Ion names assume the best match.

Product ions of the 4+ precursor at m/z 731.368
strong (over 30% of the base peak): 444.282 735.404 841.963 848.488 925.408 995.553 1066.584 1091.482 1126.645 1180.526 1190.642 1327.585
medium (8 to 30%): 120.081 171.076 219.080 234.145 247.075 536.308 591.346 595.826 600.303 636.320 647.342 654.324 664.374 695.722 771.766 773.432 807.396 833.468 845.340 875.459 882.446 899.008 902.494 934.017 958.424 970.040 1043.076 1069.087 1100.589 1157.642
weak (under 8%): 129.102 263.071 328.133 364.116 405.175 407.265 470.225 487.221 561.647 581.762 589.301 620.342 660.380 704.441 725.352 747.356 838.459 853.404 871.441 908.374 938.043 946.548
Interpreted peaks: 1190.642 y10, 1126.645 y10-CH4SO, 841.963 y14++, 444.282 y4, 1100.589 y19++, 833.468 y7, 1043.076 y18++, 934.017 y16++, 773.432 y13++, 771.766 y20+++, 595.826 y10++, 695.722 y18+++, 591.346 y5, 600.303 internal PM[Oxidation]IEL, 234.145 y2, 120.081 imm(F), 561.647 y14+++, 946.548 y8, 364.116 b3, 487.221 internal PM[Oxidation]IE, 405.175 internal DFAA, 129.102 y1-H2O, 263.071 b2, 704.441 y6
Proposed sequence: DM[Oxidation]TDMLDFAALHNIKPM[Oxidation]IELFPLSK
Confidence: moderate
Alternatives: DMTDM[Oxidation]LDFAALHNIKPM[Oxidation]IELFPLSK [very weak]

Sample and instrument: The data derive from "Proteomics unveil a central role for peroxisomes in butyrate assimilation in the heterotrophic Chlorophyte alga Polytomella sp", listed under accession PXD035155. This one is from Polytomella sp. SAG 198.80. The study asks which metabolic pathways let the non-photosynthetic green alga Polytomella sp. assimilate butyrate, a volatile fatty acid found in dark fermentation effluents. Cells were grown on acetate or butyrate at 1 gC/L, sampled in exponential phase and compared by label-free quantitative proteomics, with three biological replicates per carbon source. Sample details: strain: SAG 198.80; material: cells; medium: HBP medium with butyrate (1 gC/L); time: exponential growth phase. Proteins were subjected to digestion with trypsin. Note that the instrument was Q Exactive HF.